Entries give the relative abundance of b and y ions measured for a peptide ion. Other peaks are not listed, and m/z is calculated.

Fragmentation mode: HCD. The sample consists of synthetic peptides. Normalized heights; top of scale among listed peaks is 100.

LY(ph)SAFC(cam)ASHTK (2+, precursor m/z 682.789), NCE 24
147.113: 11 "y1"
248.160: 17 "y2"
357.121: 95 "b2"
385.219: 11 "y3"
444.153: 31 "b3"
472.251: 26 "y4"
504.732: 10 "y9 2+"
515.190: 34 "b4"
543.289: 27 "y5"
609.736: 7 "b10 2+"
626.247: 36 "y10 2+"
662.259: 19 "b5"
703.319: 62 "y6"
822.289: 8 "b6"
850.388: 56 "y7"
893.326: 6 "b7"
921.425: 30 "y8"
980.358: 3 "b8"
1008.457: 100 "y9"
1117.417: 13 "b9"
1218.465: 7 "b10"
1251.486: 9 "y10"

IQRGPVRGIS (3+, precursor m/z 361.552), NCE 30
106.050: 7 "y1"
404.251: 3 "b7 2+"
421.254: 11 "y8 2+"
432.257: 4 "y4"
432.762: 10 "b8 2+"
455.272: 2 "b4"
485.283: 100 "y9 2+"
489.304: 2 "b9 2+"
531.325: 2 "y5"
628.378: 2 "y6"
685.399: 7 "y7"

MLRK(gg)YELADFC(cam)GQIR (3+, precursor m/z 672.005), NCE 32
175.119: 20 "y1"
201.120: 6 "b3 2+"
245.132: 5 "b2"
288.203: 6 "y2"
317.160: 5 "y5 2+"
390.695: 6 "y6 2+"
401.233: 7 "b3"
403.721: 4 "b5 2+"
416.262: 3 "y3"
468.242: 15 "b6 2+"
473.283: 53 "y4"
524.784: 10 "b7 2+"
560.303: 5 "b8 2+"
617.816: 7 "b9 2+"
633.314: 87 "y5"
643.371: 4 "b4"
691.350: 6 "b10 2+"
780.382: 85 "y6"
806.434: 11 "b5"
885.441: 8 "y13 2+"
895.409: 100 "y7"
935.477: 50 "b6"
941.983: 6 "y14 2+"
966.446: 79 "y8"
1048.561: 19 "b7"
1079.530: 23 "y9"
1119.598: 9 "b8"
1208.573: 5 "y10"
1234.625: 16 "b9"